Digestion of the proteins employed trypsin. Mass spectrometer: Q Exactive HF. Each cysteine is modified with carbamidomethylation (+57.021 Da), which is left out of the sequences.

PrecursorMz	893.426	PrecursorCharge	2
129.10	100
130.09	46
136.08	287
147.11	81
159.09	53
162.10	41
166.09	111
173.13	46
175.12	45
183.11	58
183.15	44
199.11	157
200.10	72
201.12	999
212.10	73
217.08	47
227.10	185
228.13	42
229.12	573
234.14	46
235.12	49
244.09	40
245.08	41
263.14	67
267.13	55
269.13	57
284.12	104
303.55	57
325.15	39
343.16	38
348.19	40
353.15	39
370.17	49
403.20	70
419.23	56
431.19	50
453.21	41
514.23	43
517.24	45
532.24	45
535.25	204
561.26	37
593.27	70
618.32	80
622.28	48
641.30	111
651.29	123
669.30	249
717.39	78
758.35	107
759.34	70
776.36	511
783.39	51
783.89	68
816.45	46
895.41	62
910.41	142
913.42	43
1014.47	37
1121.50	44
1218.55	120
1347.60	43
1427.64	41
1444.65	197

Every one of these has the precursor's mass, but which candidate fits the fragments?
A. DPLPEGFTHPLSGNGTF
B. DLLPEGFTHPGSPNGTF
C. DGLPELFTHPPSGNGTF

DLLPEGFTHPGSPNGTF, listed as B.

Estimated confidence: near certain, 99%
Peak identities: 166.09 y1, 199.11 int. PE-CO, 201.12 a2, 212.10 int. PN, 227.10 int. PE, 229.12 b2, 235.12 int. HP, 267.13 y2, 269.13 int. PNG, 284.12 int. PEG, 370.17 int. PNGT, 431.19 int. PEGF, 453.21 int. PGSPN, 517.24 y5-H2O, 532.24 int. PEGFT, 535.25 y5, 622.28 y6, 669.30 int. PEGFTH, 758.35 y8-H2O, 759.34 y8-NH3, 776.36 y8, 895.41 y9-H2O, 913.42 y9, 1014.47 y10, 1218.55 y12, 1347.60 y13, 1427.64 y14-NH3, 1444.65 y14